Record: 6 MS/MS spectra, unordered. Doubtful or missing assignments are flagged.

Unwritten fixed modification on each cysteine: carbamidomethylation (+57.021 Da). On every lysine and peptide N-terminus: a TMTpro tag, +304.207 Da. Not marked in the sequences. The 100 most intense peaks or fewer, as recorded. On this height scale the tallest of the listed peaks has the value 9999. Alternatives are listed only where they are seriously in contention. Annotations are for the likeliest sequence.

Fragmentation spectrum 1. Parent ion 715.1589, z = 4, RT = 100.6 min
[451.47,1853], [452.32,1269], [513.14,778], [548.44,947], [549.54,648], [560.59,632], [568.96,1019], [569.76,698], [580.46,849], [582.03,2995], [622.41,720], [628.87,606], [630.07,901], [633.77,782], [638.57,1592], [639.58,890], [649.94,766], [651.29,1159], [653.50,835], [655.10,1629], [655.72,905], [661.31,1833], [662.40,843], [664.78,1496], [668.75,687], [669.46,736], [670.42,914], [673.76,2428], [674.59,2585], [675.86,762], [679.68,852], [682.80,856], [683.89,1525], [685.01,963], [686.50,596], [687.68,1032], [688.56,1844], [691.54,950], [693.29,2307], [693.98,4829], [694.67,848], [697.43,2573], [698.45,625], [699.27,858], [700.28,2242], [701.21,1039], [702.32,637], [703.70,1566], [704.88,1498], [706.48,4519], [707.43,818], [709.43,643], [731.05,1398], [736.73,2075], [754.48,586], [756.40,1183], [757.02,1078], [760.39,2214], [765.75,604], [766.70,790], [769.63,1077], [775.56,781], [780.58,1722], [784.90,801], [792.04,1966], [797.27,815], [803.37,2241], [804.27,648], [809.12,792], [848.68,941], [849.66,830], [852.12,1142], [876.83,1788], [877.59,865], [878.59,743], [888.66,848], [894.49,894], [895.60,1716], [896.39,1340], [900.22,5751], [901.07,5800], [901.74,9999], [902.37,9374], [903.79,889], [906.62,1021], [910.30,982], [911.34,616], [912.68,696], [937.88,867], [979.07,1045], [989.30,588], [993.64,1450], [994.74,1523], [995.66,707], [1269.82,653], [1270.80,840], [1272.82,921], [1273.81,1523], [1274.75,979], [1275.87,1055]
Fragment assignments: 451.47 [y1] | 580.46 [y2] | 582.03 [b7²⁺] | 638.57 [b8²⁺] | 686.50 [b3-NH3] | 780.58 [y4] | 792.04 [y9²⁺] | 848.68 [y10²⁺] | 895.60 [y5] | 903.79 [b5 or y11-H2O²⁺] | 912.68 [y11²⁺] | 1275.87 [b8]
Likeliest peptide: RQNAEMQLAIAKDEAEK
Conf.: secure
Formula: C104[13C]21H212N28[15N]6O38S | Cleavages seen: 7 of 16 | Protein's organism: Homo sapiens

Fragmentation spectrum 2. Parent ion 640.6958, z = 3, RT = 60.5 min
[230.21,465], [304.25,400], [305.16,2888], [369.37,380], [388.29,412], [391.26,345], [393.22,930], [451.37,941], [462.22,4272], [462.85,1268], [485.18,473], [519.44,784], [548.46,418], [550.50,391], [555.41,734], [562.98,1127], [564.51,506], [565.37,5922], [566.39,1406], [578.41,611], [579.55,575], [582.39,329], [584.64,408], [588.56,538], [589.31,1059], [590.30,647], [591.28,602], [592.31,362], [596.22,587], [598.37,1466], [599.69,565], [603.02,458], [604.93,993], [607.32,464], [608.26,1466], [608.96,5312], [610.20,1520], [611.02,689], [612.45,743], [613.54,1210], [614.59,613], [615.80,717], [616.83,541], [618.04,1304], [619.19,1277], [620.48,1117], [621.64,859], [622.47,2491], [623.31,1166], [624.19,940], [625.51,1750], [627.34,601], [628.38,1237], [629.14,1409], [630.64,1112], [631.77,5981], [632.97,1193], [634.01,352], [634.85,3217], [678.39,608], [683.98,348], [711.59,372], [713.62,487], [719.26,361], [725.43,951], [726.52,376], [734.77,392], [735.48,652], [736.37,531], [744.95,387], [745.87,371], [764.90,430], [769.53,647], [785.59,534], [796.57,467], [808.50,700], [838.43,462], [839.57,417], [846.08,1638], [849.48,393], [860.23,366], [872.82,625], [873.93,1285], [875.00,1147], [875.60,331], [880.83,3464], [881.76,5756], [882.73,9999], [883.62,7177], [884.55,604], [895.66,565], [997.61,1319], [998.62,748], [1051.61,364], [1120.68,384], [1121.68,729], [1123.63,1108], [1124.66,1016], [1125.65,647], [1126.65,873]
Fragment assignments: 451.37 [y1] | 462.22 [b3²⁺] | 519.44 [b4²⁺] | 562.98 [b5²⁺] | 565.37 [y2] | 566.39 [y2+i] | 598.37 [b6²⁺] | 634.85 [prec-H2O³⁺] | 725.43 [y3] | 726.52 [y3+i] | 735.48 [b8²⁺] | 796.57 [y4] | 808.50 [b2] | 895.66 [a3] | 997.61 [y6] | 998.62 [y6+i]
Likeliest peptide: KADNSACNK
Conf.: probable
Formula: C62[13C]21H141N17[15N]6O25S | Cleavages seen: 7 of 8 | Protein's organism: Homo sapiens

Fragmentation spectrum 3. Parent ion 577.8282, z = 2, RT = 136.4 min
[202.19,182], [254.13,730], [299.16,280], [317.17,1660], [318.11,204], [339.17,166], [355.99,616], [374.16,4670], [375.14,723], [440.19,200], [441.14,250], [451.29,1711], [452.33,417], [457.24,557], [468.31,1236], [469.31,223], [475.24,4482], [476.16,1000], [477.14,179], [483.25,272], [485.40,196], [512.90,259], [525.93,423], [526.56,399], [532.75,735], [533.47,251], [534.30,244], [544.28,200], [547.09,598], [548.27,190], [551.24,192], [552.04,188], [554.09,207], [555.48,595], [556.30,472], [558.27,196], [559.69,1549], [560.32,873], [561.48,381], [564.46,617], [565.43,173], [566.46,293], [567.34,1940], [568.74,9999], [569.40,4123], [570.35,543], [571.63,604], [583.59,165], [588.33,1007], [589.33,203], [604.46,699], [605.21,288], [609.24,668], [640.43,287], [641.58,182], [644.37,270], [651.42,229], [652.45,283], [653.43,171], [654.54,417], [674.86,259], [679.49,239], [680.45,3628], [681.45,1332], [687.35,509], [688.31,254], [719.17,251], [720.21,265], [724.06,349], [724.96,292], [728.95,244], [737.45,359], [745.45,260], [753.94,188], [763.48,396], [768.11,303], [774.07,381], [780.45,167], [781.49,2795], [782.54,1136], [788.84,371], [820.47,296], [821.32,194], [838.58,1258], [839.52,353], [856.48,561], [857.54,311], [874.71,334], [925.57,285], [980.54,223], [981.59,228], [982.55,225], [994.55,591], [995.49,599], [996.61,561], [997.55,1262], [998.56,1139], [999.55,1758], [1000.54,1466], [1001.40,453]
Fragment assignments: -
Likeliest peptide: unassigned

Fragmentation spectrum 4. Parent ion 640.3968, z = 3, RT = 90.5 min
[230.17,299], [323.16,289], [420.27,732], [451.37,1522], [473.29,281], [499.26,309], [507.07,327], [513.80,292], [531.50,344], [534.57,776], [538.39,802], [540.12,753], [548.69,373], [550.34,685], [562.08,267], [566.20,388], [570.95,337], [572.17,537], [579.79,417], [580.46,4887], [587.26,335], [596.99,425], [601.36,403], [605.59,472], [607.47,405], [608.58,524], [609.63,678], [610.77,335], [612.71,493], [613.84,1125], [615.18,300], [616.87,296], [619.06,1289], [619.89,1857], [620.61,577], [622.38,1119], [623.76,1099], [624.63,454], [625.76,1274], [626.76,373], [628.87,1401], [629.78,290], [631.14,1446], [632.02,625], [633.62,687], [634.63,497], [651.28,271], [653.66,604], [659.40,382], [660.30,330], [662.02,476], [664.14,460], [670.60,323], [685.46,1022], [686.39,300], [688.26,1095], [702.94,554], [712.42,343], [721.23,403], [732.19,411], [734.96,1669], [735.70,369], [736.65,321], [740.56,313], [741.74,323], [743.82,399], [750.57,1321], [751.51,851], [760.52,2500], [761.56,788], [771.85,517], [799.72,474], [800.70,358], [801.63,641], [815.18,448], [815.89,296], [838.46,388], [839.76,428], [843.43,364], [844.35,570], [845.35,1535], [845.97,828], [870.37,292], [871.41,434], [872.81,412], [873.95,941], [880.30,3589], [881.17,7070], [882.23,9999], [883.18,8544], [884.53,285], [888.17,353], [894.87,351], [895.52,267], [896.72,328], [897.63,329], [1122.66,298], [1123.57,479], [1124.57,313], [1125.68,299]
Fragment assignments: 420.27 [b1] | 451.37 [y1] | 550.34 [y2] | 580.46 [b5²⁺] | 619.89 [b6-H2O²⁺] | 625.76 [y6²⁺] | 628.87 [b6²⁺] | 685.46 [b7²⁺] | 734.96 [b8²⁺] | 750.57 [y8²⁺] | 760.52 [y4] | 761.56 [y4+i]
Likeliest peptide: DSYGKPLVK
Conf.: probable
Formula: C70[13C]21H150N14[15N]6O23 | Cleavages seen: 6 of 8 | Protein's organism: Homo sapiens

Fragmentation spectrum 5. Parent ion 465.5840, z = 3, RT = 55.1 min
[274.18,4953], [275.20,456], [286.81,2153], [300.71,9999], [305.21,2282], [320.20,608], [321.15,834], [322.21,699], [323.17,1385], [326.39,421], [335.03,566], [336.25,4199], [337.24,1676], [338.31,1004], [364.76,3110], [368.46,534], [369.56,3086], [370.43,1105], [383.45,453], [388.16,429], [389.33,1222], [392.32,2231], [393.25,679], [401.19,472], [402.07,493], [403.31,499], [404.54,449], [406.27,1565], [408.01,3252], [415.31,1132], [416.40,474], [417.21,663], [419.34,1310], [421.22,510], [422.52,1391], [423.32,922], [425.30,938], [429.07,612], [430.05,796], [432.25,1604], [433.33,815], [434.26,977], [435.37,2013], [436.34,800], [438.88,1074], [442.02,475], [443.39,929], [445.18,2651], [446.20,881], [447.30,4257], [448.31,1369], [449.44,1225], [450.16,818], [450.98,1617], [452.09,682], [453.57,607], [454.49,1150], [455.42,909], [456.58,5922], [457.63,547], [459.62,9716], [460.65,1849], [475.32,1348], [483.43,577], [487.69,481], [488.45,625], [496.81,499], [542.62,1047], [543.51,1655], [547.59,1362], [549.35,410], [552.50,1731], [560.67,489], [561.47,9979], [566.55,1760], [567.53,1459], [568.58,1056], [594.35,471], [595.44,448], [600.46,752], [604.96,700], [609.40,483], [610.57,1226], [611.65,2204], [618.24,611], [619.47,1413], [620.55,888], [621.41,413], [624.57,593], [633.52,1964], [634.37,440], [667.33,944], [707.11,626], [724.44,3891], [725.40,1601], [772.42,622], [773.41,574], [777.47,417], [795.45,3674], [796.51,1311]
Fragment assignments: 274.18 [y2] | 300.71 [b3²⁺] | 336.25 [b4²⁺] | 364.76 [b5²⁺] | 392.32 [b1] | 393.25 [b1+i] | 403.31 [y3] | 415.31 [b6²⁺] | 435.37 [a2] | 459.62 [prec-H2O³⁺] | 496.81 [b7²⁺] | 549.35 [y4-NH3] | 561.47 [b8²⁺] | 600.46 [b3] | 667.33 [y5] | 724.44 [y6] | 725.40 [y6+i] | 795.45 [y7] | 796.51 [y7+i]
Likeliest peptide: SAHAGTYEVR
Conf.: probable
Formula: C54[13C]7H96N16[15N]2O19 | Cleavages seen: 7 of 9 | Protein's organism: Homo sapiens

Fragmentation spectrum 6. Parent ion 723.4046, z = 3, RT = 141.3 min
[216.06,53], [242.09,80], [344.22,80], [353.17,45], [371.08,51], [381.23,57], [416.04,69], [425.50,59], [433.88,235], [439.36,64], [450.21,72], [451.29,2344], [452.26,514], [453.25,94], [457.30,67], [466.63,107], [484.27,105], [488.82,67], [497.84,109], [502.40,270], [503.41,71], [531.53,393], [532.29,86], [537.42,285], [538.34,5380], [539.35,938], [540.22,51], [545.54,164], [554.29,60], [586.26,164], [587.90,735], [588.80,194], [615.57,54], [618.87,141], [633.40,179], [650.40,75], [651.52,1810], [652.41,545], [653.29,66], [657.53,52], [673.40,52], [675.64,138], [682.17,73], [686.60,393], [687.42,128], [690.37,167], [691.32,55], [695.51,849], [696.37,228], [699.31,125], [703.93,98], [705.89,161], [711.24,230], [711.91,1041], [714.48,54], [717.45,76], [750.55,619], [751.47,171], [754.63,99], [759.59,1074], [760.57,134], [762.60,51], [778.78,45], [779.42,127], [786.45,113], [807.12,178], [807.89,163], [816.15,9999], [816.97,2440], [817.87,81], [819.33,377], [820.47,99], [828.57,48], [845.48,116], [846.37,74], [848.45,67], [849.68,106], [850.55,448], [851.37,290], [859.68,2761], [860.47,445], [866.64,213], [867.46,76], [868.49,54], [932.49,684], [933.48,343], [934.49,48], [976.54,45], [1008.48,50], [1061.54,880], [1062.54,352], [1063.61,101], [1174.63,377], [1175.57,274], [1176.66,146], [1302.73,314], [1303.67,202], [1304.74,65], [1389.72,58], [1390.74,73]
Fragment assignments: 433.88 [y5²⁺] | 451.29 [y1] | 452.26 [y1+i] | 531.53 [b2] | 538.34 [b7²⁺] | 587.90 [b8²⁺] | 819.33 [y12²⁺] | 850.55 [b13-H2O²⁺] | 859.68 [b13²⁺] | 866.64 [y5] | 867.46 [y5+i] | 932.49 [a6] | 1174.63 [b8] | 1175.57 [b8+i] | 1302.73 [b9] | 1303.67 [b9+i]
Likeliest peptide: EPVLCGDVQATSRK
Conf.: favoured

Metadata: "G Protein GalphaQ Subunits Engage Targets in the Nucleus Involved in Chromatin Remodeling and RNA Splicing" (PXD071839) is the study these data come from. Source organism: Homo sapiens. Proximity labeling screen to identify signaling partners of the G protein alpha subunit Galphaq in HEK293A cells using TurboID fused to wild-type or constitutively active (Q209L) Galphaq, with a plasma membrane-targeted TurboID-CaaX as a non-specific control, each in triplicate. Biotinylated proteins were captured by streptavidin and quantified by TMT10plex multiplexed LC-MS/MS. Recorded for this sample: strain: HEK293A; material: cells; extract: streptavidin pulldown of biotinylated proteins; multiplexed conditions: Galphaq(Q209L)-TurboID, Galphaq(wild type)-TurboID, TurboID-CaaX control. The digest was prepared with trypsin. The measurements used Orbitrap Fusion as the mass spectrometer and CID for fragmentation. Fragment tolerance: 0.5 m/z.